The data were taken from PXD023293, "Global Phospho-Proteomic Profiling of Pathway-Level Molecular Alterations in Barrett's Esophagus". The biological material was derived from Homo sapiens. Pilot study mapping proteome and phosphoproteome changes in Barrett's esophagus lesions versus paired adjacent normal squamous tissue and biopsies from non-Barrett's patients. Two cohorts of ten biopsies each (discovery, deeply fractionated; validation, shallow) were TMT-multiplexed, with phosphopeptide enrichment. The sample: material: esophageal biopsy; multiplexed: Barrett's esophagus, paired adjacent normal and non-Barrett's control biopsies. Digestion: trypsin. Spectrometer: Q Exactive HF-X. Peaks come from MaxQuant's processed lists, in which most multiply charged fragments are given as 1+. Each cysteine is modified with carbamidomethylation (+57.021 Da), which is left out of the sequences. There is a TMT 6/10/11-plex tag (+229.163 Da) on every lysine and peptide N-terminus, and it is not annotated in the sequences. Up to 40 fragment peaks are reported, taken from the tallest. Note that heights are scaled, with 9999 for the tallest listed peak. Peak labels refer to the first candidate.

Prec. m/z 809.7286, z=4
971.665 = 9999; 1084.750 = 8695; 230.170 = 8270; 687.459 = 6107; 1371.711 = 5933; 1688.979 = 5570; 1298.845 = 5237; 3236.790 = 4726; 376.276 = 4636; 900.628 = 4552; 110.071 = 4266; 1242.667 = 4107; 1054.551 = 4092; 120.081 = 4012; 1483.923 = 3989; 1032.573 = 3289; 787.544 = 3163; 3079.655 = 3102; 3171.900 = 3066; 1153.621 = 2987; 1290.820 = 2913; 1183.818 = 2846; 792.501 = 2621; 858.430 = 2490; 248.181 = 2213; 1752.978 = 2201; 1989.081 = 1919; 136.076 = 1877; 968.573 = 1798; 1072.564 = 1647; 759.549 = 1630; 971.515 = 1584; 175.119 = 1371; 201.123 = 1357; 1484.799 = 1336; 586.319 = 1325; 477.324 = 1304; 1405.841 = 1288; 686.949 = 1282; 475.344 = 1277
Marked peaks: y1 +K (376.276), y2 +T (477.324), y4 +PL (687.459), y10 (1752.978), b3 +KSI (787.544), b4 +L (900.628), b5 +A (971.665), b6 +L (1084.750), b7 +V (1183.818), b8 +D (1298.845), b10 +GQ (1483.923), y7-CH4SO (1290.820), y8-CH4SO (1405.841), y10-CH4SO (1688.979), y13-CH4SO (1989.081), a3 (759.549), int SI (201.123), Y immonium (136.076), tag ion (230.170)
Proposed peptide: KSILALVDGQPWDM[+15.9949]YKPLTK 98%
Modified residues: oxidation on M14
Molecular formula: C139[13C]16H251N29[15N]4O38S
Error: -0.3 ppm
Explained intensity: 57%
Backbone bonds with an ion: 10 of 19
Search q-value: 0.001
Observed mass: 3234.885 Da
Residues whose order the peaks leave open: K1-I3, G9-Q10, P11-K16, P17-L18